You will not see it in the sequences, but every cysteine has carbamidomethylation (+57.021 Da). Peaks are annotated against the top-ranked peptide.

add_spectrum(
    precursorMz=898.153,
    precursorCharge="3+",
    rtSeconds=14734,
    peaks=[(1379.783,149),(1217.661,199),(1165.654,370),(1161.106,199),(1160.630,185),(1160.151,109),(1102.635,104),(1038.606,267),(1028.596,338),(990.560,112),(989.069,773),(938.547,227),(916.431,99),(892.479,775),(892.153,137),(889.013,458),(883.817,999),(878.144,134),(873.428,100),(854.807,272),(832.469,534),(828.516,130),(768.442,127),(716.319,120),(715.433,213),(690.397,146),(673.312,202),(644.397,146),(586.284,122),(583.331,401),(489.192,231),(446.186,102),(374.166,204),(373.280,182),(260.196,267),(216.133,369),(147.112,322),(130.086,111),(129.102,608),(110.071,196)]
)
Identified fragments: y1 +K = 147.112, y2 +L = 260.196, y3 +L = 373.280, y6 +AAE = 644.397, y7 +A = 715.433, y8 +L = 828.516, y10 +EA = 1028.596, y11 +H = 1165.654, y11²⁺ = 583.331, y13 +TL = 1379.783, y13²⁺ = 690.397, y15²⁺ +GV = 768.442, y17²⁺ +GA = 832.469, y18²⁺ +I = 889.013, y19²⁺ +V = 938.547, y20²⁺ +T = 989.069, y21²⁺ +V = 1038.606, y22²⁺ +Q = 1102.635, y23²⁺ +D = 1160.151, y24²⁺ +D = 1217.661, y25³⁺ +K = 854.807, b3 +[Carbamyl]-SKD = 374.166, b4 +D = 489.192, b6 +QV = 716.319, b8 +TV = 916.431, y1-H2O = 129.102, y1-NH3 = 130.086, prec-H2O³⁺ = 892.153, prec-NH3³⁺ = 892.479, immonium H = 110.071
Candidate: [Carbamyl]-SKDDQVTVIGAGVTLHEALAAAELLK (confident)
Modifications: carbamylation on the N-terminus | Elemental formula: C117H198N32O40 | Calculated mass: 2691.4443 Da | Intensity explained: 76% | Protein match: Transketolase (TKT, P29401) | Taxon: Homo sapiens | Precursor neutral mass: 2691.437 Da

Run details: Sample organism: Homo sapiens. Sample conditions: material: cell line; strain: 59M. Proteins were subjected to digestion with trypsin. For these spectra the fragmentation method was HCD.